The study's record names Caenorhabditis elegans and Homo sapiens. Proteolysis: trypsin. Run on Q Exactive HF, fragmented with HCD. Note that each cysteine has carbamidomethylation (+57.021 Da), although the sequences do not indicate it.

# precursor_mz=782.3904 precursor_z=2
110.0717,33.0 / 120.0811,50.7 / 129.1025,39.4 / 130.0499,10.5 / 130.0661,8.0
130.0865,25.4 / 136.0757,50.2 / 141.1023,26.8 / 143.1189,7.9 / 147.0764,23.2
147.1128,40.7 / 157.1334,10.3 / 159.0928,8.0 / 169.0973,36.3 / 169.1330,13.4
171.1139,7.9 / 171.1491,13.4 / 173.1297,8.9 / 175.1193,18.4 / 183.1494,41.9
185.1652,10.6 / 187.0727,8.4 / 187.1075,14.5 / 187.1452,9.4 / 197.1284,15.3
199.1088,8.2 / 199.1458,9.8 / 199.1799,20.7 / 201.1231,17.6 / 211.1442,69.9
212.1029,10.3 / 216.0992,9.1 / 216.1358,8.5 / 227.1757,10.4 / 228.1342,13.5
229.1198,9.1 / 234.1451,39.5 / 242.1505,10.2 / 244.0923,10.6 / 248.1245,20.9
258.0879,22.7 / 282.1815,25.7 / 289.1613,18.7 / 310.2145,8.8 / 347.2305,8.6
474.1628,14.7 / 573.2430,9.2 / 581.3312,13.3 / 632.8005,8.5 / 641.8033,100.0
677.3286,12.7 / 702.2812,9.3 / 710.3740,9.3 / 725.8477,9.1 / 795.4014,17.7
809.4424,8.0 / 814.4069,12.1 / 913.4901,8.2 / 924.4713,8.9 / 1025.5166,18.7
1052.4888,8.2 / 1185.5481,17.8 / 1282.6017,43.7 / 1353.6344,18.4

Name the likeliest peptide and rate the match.
- LPAPCTDVESFLSK (99%)

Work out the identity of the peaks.
- F immonium, 120.08
- y_1-H2O, 129.10
- y_1-NH3, 130.09
- internal PA-CO, 141.10
- y_1, 147.11
- internal PA, 169.10
- internal LS-CO, 173.13
- a_2, 183.15
- internal LS, 201.12
- b_2, 211.14
- y_2-H2O, 216.14
- internal VE, 229.12
- y_2, 234.15
- b_3, 282.18
- y_3, 347.23
- internal PCTD, 474.16
- y_5, 581.33
- y_11-H2O++, 632.80
- y_11++, 641.80
- y_12++, 677.33
- internal PCTDVE, 702.28
- y_6, 710.37
- y_13++, 725.85
- y_7, 809.44
- y_8, 924.47
- y_9, 1025.52
- y_10, 1185.55
- y_11, 1282.60
- y_12, 1353.63

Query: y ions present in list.
y1, y2, y3, y5, y6, y7, y8, y9, y10, y11, y12 and y13.

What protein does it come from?
Integrator complex subunit 1 R4 domain-containing protein (CELE_F32H2.10, Q95QH1, Caenorhabditis elegans), residues 151 to 164.

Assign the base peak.
Peak at m/z 641.8033, assigned y_11++: the last 11 residues (PCTDVESFLSK), charge 2+.

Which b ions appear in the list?
b2 and b3.